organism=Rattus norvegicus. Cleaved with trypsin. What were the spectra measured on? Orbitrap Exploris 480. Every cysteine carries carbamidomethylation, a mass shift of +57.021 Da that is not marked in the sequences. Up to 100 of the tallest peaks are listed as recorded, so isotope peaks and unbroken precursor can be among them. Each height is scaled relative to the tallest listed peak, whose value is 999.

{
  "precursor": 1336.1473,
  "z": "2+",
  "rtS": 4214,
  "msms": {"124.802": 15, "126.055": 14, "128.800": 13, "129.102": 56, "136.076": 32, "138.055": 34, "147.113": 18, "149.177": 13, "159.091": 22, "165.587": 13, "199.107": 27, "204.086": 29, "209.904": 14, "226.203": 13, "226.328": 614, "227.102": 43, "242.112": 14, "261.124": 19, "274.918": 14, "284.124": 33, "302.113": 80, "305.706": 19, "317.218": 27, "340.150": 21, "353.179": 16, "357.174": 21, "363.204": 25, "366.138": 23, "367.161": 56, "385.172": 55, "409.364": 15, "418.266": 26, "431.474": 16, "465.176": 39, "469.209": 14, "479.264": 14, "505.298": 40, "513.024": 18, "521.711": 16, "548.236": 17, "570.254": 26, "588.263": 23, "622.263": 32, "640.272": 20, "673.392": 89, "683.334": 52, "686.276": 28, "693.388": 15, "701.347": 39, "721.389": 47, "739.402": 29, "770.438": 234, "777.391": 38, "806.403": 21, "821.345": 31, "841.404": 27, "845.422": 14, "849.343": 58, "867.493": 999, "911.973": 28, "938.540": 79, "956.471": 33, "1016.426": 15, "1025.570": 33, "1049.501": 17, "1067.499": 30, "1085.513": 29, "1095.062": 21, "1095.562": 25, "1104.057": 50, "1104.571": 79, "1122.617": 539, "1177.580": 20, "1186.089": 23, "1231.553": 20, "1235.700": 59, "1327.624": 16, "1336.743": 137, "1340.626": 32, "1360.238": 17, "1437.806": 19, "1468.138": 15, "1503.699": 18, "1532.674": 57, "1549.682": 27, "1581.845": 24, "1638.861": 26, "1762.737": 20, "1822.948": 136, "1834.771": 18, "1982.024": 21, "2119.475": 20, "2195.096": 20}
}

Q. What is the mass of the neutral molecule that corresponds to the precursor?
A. 2670.280 Da, calculated as (m/z − 1.00728) × 2.

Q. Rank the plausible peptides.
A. WDYPEGTPSGGSTTLPSAPPPASTGLK
Est. probability: 0.99
Competing matches: none found

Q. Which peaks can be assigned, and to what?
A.
- 129.102: y1-H2O
- 136.076: immonium Y
- 147.113: y1
- 159.091: immonium W
- 199.107: internal TP
- 227.102: internal PE
- 242.112: internal PSG
- 261.124: internal YP
- 284.124: internal PEG
- 302.113: b2
- 317.218: y3
- 353.179: internal PSAP
- 357.174: internal PAST
- 363.204: internal APPP
- 385.172: internal PEGT
- 418.266: y4
- 465.176: b3
- 505.298: y5
- 673.392: y7
- 770.438: y8
- 821.345: a7
- 849.343: b7
- 867.493: y9
- 911.973: y20++
- 938.540: y10
- 1025.570: y11
- 1095.062: y24-H2O++
- 1095.562: y24-H2O++ isotope
- 1104.057: y24++
- 1122.617: y12
- 1235.700: y13
- 1327.624: parent-NH3++
- 1437.806: y15
- 1549.682: b15
- 1581.845: y17
- 1638.861: y18
- 1822.948: y20